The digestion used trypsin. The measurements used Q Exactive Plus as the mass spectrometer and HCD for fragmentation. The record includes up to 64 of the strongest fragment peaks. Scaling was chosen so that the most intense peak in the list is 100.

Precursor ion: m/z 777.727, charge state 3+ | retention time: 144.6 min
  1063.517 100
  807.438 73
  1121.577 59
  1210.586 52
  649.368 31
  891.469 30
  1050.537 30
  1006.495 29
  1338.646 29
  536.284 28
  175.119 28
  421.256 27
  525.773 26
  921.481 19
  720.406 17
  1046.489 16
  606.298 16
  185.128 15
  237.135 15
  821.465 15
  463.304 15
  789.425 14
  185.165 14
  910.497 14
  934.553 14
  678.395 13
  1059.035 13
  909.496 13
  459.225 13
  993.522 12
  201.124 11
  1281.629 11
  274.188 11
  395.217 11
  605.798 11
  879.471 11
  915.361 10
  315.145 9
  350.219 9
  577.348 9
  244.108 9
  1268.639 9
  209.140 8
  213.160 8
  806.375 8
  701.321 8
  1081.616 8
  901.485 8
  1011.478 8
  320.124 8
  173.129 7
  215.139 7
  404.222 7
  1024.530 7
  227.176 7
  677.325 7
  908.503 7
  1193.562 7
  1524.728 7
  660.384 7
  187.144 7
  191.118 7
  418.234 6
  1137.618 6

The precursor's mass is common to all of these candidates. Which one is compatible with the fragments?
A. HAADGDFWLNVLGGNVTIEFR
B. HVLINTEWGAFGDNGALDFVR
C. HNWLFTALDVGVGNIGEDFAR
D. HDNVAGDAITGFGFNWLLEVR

B - HVLINTEWGAFGDNGALDFVR. Matches (b and y ions) = 1 for A, 27 for B, 1 for C and 2 for D.

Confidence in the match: confident, 99%
Explained peaks:
m/z 175.119: y1
m/z 185.128: internal AL
m/z 185.165: internal VL-CO
m/z 209.140: a2
m/z 213.160: internal VL
m/z 227.176: internal LI
m/z 237.135: b2
m/z 244.108: internal WG
m/z 274.188: y2
m/z 315.145: internal WGA
m/z 320.124: internal FGD
m/z 350.219: b3
m/z 395.217: b7-H2O(2+)
m/z 404.222: b7(2+)
m/z 421.256: y3
m/z 463.304: b4
m/z 525.773: b9(2+)
m/z 536.284: y4
m/z 577.348: b5
m/z 605.798: y11(2+)
m/z 649.368: y5
m/z 660.384: b6-H2O
m/z 678.395: b6
m/z 720.406: y6
m/z 789.425: b7-H2O
m/z 806.375: b15(2+)
m/z 807.438: b7
m/z 891.469: y8
m/z 993.522: b8
m/z 1006.495: y9
m/z 1046.489: y10-NH3
m/z 1050.537: b9
m/z 1063.517: y10
m/z 1121.577: b10
m/z 1193.562: y11-NH3
m/z 1210.586: y11
m/z 1268.639: b11
m/z 1281.629: y12
m/z 1338.646: y13
m/z 1524.728: y14